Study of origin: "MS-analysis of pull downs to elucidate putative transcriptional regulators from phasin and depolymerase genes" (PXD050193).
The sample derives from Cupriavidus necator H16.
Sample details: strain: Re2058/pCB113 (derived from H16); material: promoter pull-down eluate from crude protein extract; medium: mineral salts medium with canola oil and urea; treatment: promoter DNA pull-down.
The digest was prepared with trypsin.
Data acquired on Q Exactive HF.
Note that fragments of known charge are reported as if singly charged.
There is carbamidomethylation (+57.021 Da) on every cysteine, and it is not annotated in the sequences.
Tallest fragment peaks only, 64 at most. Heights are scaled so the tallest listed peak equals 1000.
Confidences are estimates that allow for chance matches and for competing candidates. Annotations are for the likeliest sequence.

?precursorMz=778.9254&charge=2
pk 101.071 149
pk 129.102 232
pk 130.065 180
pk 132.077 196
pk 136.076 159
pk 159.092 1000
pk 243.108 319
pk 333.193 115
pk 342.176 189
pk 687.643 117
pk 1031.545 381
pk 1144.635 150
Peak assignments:
1031.55: y9
1144.64: y10
243.11: b2
342.18: b3
101.07: imm Q
136.08: imm Y
Candidate peptides:
1) NQVALPYPSVEALR 0.90
Modified residues: none | Elemental formula: C70H113N19O21 | Bond coverage: 4 of 13 | Protein match: Adenine deaminase (H16_A1014, Q0KCW5) | Position in protein: 39-52 | Taxon: Cupriavidus necator